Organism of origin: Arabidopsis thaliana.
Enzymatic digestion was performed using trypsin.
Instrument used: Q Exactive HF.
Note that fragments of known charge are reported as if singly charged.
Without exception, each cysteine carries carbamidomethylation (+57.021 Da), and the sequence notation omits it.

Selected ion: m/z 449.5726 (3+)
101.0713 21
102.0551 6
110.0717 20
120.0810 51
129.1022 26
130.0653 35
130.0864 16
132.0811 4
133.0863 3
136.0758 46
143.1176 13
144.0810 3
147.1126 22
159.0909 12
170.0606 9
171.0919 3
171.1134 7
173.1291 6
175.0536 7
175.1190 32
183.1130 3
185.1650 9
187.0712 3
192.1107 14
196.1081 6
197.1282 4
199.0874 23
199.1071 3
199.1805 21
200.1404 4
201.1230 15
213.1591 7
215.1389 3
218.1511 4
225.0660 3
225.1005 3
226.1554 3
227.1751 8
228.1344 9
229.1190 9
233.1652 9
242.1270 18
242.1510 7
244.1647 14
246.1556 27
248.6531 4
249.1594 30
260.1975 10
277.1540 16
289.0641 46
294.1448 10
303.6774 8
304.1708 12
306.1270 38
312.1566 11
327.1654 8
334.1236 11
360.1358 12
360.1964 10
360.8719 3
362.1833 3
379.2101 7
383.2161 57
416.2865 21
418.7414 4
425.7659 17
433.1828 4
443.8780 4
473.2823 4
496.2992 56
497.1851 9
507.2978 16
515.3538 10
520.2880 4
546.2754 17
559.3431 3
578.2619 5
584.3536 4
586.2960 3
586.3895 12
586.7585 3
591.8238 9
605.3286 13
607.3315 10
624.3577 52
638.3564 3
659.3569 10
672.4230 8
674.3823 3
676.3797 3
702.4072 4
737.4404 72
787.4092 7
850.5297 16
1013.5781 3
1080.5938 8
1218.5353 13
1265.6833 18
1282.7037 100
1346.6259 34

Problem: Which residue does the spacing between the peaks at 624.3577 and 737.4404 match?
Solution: The gap comes to 113.0827. The residue that fits is leucine or isoleucine (L/I), residue mass 113.0841.

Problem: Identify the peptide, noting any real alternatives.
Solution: {"M[Oxidation]WYLLQLHAR": 0.99}

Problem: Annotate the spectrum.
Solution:
101.0713,immonium Q
110.0717,immonium H
136.0758,immonium Y
159.0909,immonium W
175.1190,y1
192.1107,y3++
246.1556,y2
248.6531,y4++
304.1708,y5-NH3++
306.1270,a2
334.1236,b2
379.2101,internal QLH
383.2161,y3
425.7659,y7++
496.2992,y4
497.1851,b3
507.2978,y8++
591.8238,y9-NH3++
607.3315,y5-NH3
624.3577,y5
659.3569,b5-CH4SO
737.4404,y6
787.4092,b6-CH4SO
850.5297,y7

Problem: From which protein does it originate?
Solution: Histone acetyltransferase HAC12 (HAC12, Q9FWQ5), residues 1647 to 1656; the same sequence is also encoded elsewhere (other genes: 7).